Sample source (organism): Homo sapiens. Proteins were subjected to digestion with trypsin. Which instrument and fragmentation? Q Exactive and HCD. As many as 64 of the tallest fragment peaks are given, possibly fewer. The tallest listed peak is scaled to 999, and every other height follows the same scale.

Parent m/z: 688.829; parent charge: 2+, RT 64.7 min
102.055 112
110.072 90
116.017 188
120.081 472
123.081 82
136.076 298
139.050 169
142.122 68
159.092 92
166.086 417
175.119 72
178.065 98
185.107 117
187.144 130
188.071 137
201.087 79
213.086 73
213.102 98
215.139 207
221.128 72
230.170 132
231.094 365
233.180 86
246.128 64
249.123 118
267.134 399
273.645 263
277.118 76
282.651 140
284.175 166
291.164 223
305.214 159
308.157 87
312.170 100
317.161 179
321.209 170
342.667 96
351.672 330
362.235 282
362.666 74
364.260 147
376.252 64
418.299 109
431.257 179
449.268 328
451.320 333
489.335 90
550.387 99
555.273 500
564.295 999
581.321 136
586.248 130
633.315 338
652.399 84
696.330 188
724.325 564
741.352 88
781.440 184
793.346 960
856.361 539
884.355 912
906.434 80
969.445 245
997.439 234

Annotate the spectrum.
166.086 is y1, 267.134 is y2, 362.235 is b1, 449.268 is b2, 564.295 is b3, 724.325 is b4, 884.355 is b5, 997.439 is b6, 249.123 is y2-H2O, 431.257 is b2-H2O, 696.330 is a4, 856.361 is a5, 969.445 is a6, 120.081 is immonium F, 305.214 is whole tag

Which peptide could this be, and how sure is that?
(+304.21)-GSDC(+57.02)C(+57.02)LLTF
How sure: 0.99